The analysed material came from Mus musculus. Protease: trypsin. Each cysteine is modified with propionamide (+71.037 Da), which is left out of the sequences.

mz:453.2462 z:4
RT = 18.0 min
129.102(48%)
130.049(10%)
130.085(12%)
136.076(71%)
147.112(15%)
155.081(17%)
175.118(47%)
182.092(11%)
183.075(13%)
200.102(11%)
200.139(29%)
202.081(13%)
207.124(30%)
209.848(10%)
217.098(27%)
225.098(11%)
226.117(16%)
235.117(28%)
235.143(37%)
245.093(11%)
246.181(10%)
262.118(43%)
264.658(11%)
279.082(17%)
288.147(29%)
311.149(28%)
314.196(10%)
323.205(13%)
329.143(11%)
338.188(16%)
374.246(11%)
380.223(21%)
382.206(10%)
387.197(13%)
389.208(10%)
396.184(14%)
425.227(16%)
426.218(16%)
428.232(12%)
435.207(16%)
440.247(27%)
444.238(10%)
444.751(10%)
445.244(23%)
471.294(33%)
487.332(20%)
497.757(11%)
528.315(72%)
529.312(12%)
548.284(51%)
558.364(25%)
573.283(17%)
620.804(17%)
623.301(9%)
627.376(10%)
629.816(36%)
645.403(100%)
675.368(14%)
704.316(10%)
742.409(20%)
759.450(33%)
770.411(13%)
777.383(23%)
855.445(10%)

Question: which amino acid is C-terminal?
The residue is lysine (K).

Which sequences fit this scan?
QAEPPKKESTSVGPQVK
Confidence: almost certain, 99%

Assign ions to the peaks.
- 147.112: y1 +K
- 246.181: y2 +V
- 374.246: y3 +Q
- 471.294: y4 +P
- 528.315: y5 +G
- 264.658: y5²⁺
- 627.376: y6 +V
- 314.196: y6²⁺
- 200.102: b2 +QA
- 329.143: b3 +E
- 428.232: b12³⁺
- 129.102: y1-H2O
- 130.085: y1-NH3
- 182.092: b2-H2O
- 183.075: b2-NH3